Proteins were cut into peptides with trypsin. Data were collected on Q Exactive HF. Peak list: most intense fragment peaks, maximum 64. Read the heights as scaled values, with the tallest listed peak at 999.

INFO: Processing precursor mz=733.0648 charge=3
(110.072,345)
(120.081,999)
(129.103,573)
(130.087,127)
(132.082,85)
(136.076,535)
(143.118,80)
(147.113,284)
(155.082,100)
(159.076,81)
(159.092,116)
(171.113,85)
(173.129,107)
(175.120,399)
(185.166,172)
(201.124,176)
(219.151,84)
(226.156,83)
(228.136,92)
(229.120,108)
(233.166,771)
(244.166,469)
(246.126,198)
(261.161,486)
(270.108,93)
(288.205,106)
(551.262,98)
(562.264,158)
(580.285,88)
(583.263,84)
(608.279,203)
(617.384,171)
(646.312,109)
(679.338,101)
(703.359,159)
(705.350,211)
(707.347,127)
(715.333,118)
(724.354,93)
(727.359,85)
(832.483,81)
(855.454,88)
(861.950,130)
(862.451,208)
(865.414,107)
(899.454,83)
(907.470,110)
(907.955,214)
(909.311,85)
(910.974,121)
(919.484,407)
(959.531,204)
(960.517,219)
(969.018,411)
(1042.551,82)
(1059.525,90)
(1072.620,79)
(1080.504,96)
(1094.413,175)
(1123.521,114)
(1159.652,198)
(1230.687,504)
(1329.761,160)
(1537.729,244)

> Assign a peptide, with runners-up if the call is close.
LFVGAENHVASLNLDNISKR
Posterior probability: 0.99

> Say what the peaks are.
175.120 [y1 +R], 959.531 [y8], 1072.620 [y9 +L], 1159.652 [y10 +S], 1230.687 [y11 +A], 1329.761 [y12 +V], 855.454 [y15++ +ENH], 919.484 [y17++ +GA], 969.018 [y18++ +V], 1042.551 [y19++ +F], 261.161 [b2 +LF], 910.974 [y17-NH3++], 233.166 [a2], 143.118 [int(VA-CO)], 159.076 [int(AS)], 171.113 [int(VA)], 173.129 [int(SL-CO)], 201.124 [int(SL)], 228.136 [int(LN)], 229.120 [int(LD)], 110.072 [immonium H], 120.081 [immonium F]